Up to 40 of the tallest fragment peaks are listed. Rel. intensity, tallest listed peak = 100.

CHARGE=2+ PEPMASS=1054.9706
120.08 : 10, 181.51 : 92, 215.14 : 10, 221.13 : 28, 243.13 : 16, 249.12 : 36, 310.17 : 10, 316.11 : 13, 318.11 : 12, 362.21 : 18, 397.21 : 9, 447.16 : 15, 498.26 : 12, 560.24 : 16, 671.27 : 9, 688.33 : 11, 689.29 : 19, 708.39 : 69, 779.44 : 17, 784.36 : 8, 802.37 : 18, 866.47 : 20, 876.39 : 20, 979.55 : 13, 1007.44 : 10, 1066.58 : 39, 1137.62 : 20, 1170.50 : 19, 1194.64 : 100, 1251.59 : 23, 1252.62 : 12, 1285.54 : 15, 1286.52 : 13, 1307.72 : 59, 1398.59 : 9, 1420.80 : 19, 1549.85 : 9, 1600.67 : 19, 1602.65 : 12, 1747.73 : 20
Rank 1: TFIFSDLDYMGMSSGFYK
Est. probability: 0.99
Mods: none; Precursor error: -0.2 ppm; Explained intensity: 25%; Bond coverage: 10 of 17; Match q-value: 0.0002; Source protein: Tryptophan--tRNA ligase, cytoplasmic (WARS1, P23381); Residues: 232-249; Species: Homo sapiens
Fragment ions:
  310.17 y2
  688.33 y6
  876.39 y8
  1007.44 y9
  1170.50 y10
  1285.54 y11
  1398.59 y12
  1600.67 y14
  1747.73 y15
  249.12 b2
  362.21 b3
  221.13 a2
  120.08 immonium F
Probable second peptide in the scan: ELMGEEILGASLSAPLTSYK (2+, m/z 1055.04): b2 243.13, y3 397.21, y4 498.26, b5 560.24, y6 708.39, b7 802.37, y8 866.47, y9 979.55, y10 1066.58, y11 1137.62, y12 1194.64, y13 1307.72, y14 1420.80, y15 1549.85

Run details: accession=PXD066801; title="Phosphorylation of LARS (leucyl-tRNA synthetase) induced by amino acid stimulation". The analysed material came from Homo sapiens. Sample conditions: strain: HEK293T; material: cells; genotype: overexpression of FLAG-tagged LARS; extract: anti-FLAG affinity purification, in-gel digest of LARS band. Proteins were digested with trypsin. Measurements were performed with Orbitrap Eclipse as the instrument.